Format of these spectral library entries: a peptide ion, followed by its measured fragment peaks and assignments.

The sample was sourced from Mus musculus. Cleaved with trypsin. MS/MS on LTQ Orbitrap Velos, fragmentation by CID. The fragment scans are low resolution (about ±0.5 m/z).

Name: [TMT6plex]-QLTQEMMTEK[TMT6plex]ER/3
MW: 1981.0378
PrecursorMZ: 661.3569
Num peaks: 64
230.26 6
286.97 3
330.35 5 a1
331.46 7
358.24 7 b1
359.34 3
415.37 4
417.27 4
446.49 4
471.33 6 b2
555.10 3
572.41 8 b3
577.47 39 y7++
578.22 6
579.08 3
589.34 4
597.14 3
613.69 3
629.78 6
640.45 4
641.22 6
643.49 4 y3-H2O
644.37 8 y3-NH3
645.30 3 y3-NH3 iso1
646.94 37
647.77 6
649.72 4
652.62 6
655.71 23 precursor-H2O+++
700.46 5 b4
706.20 3
756.61 11 y10++
757.41 5
799.44 4
812.73 9 y11++
813.44 20
818.19 3
823.33 3
829.47 23 b5
830.48 15 b5 iso1
831.45 4
840.39 12 b10++
868.73 9
874.57 4 y5-NH3
876.81 5
877.45 9
878.13 4
890.86 13
891.58 5 y5
892.57 5
895.84 5
904.34 29 b11++
905.04 56
905.99 9
913.10 100
914.13 86
914.89 40
915.50 11
927.20 3
960.48 6 b6
961.44 6
1092.50 3
1154.57 3
1322.73 3
Probability: 99%

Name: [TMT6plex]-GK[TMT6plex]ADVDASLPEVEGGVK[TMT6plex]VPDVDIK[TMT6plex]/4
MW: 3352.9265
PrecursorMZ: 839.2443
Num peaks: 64
376.35 10 y1
415.83 26 b4++
489.39 14 y2
522.69 21
523.39 18
592.65 13
601.94 35 b8++
602.82 12
649.66 22
658.49 44 b9++
680.44 11
687.41 10 a3
703.53 16 y4
717.50 12
726.36 9
739.37 10
741.65 10
752.92 9
771.89 14
780.99 28
793.43 12
803.32 17
804.47 15
807.68 26
808.58 33
812.47 8
813.85 18
816.92 81
818.06 26
821.32 12 b12++
822.38 13
823.29 13
824.11 13
826.66 10
830.60 18 b4
831.47 11 b4 iso1
848.53 10
857.80 15 y12++
875.49 19
883.57 12
884.57 14
885.63 9
902.58 10
907.11 12 y13++
908.03 9
915.47 21 y6
916.53 15 y6 iso1
942.66 12 b15++
956.10 16
972.30 11
978.05 9
1015.55 14
1020.26 100 y15++
1021.27 25
1026.40 10
1036.28 17
1047.01 10
1066.54 15
1067.46 17
1112.01 17
1124.59 10
1155.86 11 y18++
1262.87 25 y20++
1315.72 13 b9
Probability: 99%

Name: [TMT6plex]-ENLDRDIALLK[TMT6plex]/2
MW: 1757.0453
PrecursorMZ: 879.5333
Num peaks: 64
359.23 5
376.31 35 y1
473.30 5 b2
489.39 22 y2
529.40 49 y7++
578.79 5 b8++
602.44 14 y3
635.42 11 b9++
673.53 19 y4
691.93 23
700.46 76 y10++
701.37 100 b4
702.35 14 b4 iso1
786.57 67 y5
787.59 13 y5 iso1
788.67 5
792.16 10
793.40 11
800.74 24
801.67 20
802.50 22
815.40 7
840.60 8
849.53 40
850.54 10
856.58 7
857.51 18 b5
858.57 19
859.54 7
862.20 26
863.12 8
870.41 33 precursor-H2O++
871.04 60
872.03 8
901.56 17 y6
955.37 6 b6-NH3
972.47 63 b6
973.45 11 b6 iso1
974.48 7
1040.61 6 y7-NH3
1057.65 87 y7
1058.66 16 y7 iso1
1059.60 10
1085.56 9 b7
1156.56 13 b8
1241.62 6 a9
1269.61 25 b9
1270.64 5 b9 iso1
1354.73 10
1382.72 43 b10
1383.71 8 b10 iso1
1384.70 6
1399.74 7 y10
1400.71 10
1528.79 12
1583.79 8
1585.83 6
1599.82 11
1600.81 38
1601.83 20
1602.82 25
1603.81 42
1604.85 7
1605.86 7
Probability: 99%

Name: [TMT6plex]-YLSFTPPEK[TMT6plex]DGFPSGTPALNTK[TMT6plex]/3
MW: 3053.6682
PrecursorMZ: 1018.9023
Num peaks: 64
393.28 14 b1
506.34 12 b2
593.46 9 b3
740.50 16 b4
741.45 9 b4 iso1
761.72 9 b9++
796.44 15
797.42 15
819.15 85 b10++
819.99 22
841.52 32 b5
842.47 18 b5 iso1
847.28 9
872.51 54 y6
873.54 17 y6 iso1
888.45 9 y21+++
907.08 27
908.08 10
921.09 50 b12++
922.00 16
946.35 11 y14++
962.34 9
964.77 9
973.56 13 y7
975.35 8
986.77 31
987.73 19
991.51 47
996.72 24
997.80 12
998.69 10
1001.67 12
1004.51 13
1041.98 16 b15++
1059.62 16
1070.21 13
1078.57 8
1092.07 11 b16++
1092.71 19
1093.59 9
1099.13 22
1102.01 11
1107.42 25
1108.22 100
1109.29 14
1132.54 9
1158.43 30 y18++
1165.77 10
1170.47 11
1183.34 13
1214.66 50 y10
1215.58 28 y10 iso1
1231.87 12 y19++
1232.79 11
1275.08 11 y20++
1275.71 24
1331.93 32 y21++
1404.38 16
1418.73 24 y12
1419.69 34
1441.07 10
1449.48 27
1450.50 22
1451.38 13
Probability: 99%